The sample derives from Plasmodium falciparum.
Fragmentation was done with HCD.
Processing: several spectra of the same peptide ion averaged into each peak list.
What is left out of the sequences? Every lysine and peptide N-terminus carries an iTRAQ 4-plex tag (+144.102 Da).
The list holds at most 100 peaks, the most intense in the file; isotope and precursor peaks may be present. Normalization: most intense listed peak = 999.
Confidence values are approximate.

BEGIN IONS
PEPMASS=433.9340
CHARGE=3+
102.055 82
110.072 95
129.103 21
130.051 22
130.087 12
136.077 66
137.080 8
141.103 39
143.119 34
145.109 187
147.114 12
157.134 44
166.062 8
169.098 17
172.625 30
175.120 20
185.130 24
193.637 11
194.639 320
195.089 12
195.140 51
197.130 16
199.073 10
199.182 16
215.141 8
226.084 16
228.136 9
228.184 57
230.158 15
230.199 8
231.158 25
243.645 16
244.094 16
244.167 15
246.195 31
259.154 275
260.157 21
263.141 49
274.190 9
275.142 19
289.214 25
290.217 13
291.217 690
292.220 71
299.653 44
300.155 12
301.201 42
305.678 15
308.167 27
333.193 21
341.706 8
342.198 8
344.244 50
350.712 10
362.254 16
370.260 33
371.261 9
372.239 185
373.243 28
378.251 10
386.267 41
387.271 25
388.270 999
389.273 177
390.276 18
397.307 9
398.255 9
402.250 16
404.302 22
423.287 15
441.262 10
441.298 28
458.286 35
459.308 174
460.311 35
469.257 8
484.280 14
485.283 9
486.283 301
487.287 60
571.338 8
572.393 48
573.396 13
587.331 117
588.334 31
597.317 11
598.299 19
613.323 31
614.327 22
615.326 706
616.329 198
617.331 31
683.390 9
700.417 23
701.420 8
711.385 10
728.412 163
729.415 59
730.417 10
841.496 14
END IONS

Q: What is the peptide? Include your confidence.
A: NINEIIAPK 0.99

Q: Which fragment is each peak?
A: 102.055 [E immonium] | 141.103 [int. AP-CO] | 145.109 [cleaved tag] | 157.134 [int. IA-CO] | 169.098 [int. AP] | 185.130 [int. IA] | 194.639 [y2(2+)] | 195.140 [y2(2+) 13C] | 226.084 [int. NE-H2O] | 228.136 [int. IN] | 230.158 [y3(2+)] | 231.158 [a1] | 244.094 [int. NE] | 259.154 [b1] | 260.157 [b1 13C] | 274.190 [y1-NH3] | 291.217 [y1] | 292.220 [y1 13C] | 344.244 [a2] | 370.260 [y2-H2O] | 371.261 [y2-H2O 13C] | 372.239 [b2] | 373.243 [b2 13C] | 388.270 [y2] | 389.273 [y2 13C] | 390.276 [y2 13C2] | 441.298 [y3-H2O] | 458.286 [a3] | 459.308 [y3] | 460.311 [y3 13C] | 469.257 [b3-NH3] | 486.283 [b3] | 487.287 [b3 13C] | 572.393 [y4] | 573.396 [y4 13C] | 587.331 [a4] | 588.334 [a4 13C] | 597.317 [b4-H2O] | 598.299 [b4-NH3] | 615.326 [b4] | 616.329 [b4 13C] | 617.331 [b4 13C2] | 700.417 [a5] | 701.420 [a5 13C] | 711.385 [b5-NH3] | 728.412 [b5] | 729.415 [b5 13C] | 730.417 [b5 13C2] | 841.496 [b6]

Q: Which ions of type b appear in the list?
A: b1, b2, b3, b4, b5 and b6.